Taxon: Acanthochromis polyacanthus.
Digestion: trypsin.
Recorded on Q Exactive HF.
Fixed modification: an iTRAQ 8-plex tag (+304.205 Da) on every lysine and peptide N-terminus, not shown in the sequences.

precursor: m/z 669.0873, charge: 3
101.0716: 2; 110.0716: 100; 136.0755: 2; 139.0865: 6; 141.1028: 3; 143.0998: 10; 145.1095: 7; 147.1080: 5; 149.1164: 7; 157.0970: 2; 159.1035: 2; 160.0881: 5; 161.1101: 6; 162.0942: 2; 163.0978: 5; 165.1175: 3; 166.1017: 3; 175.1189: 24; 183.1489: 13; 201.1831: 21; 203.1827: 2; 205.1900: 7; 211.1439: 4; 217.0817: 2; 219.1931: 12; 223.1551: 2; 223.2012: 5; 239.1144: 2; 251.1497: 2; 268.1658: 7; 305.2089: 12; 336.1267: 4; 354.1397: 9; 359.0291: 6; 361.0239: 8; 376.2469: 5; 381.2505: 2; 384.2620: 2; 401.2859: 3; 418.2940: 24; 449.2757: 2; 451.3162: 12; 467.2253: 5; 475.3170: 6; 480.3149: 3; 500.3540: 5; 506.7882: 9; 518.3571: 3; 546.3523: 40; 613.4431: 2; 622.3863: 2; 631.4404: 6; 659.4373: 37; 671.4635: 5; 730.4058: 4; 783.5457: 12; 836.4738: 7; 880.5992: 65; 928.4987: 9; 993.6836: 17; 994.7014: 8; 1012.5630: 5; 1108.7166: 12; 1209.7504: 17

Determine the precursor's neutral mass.
2004.240 Da, where the mass equals 3 times (m/z − 1.00728).

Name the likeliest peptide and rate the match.
IQLHTDLPLGLVLIR (confidence 99%)

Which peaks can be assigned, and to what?
immonium Q 101.0716
immonium H 110.0716
y1 175.1189
internal-LP-CO 183.1489
internal-LP 211.1439
internal-TD 217.0817
internal-LH-CO 223.1551
internal-HT 239.1144
internal-LH 251.1497
internal-PLG 268.1658
internal-HTD-H2O 336.1267
internal-HTD 354.1397
internal-LPLG 381.2505
y3-NH3 384.2620
y3 401.2859
b1 418.2940
b5++ 449.2757
internal-LHTD 467.2253
internal-PLGLV 480.3149
y4 500.3540
b6++ 506.7882
a2 518.3571
b2 546.3523
y5 613.4431
a3 631.4404
b3 659.4373
y7 783.5457
y8 880.5992
y9 993.6836
b6 1012.5630
y10 1108.7166
y11 1209.7504